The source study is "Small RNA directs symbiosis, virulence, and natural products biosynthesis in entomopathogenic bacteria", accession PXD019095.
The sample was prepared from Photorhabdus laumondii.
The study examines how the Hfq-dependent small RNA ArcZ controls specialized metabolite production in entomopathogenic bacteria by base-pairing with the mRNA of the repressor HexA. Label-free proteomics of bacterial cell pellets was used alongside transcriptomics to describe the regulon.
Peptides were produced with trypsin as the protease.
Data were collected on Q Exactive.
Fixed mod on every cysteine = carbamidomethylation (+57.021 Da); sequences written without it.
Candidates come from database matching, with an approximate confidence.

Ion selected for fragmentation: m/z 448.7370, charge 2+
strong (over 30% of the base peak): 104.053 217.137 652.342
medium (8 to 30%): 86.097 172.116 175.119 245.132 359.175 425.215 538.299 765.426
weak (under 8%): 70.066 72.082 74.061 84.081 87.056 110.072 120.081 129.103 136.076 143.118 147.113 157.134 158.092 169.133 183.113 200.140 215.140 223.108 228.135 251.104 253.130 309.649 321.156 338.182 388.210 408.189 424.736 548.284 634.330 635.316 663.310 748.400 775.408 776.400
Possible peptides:
  MLNISYR: very strong
Formula: C39H65N11O11S | Theoretical neutral mass: 895.4586 Da | Precursor mass error: +1.0 ppm | Share of listed intensity explained: 86% | Bonds covered: 6 of 6 | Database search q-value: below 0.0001
Matched peaks:
175.119 → y1
338.182 → y2
425.215 → y3
538.299 → y4
652.342 → y5
765.426 → y6
245.132 → b2
359.175 → b3
158.092 → y1-NH3
321.156 → y2-NH3
408.189 → y3-NH3
634.330 → y5-H2O
635.316 → y5-NH3
748.400 → y6-NH3
217.137 → a2
200.140 → internal LN-CO
223.108 → internal SY-CO
228.135 → internal LN
251.104 → internal SY
86.097 → Imm-L/I
87.056 → Imm-N
104.053 → Imm-M
136.076 → Imm-Y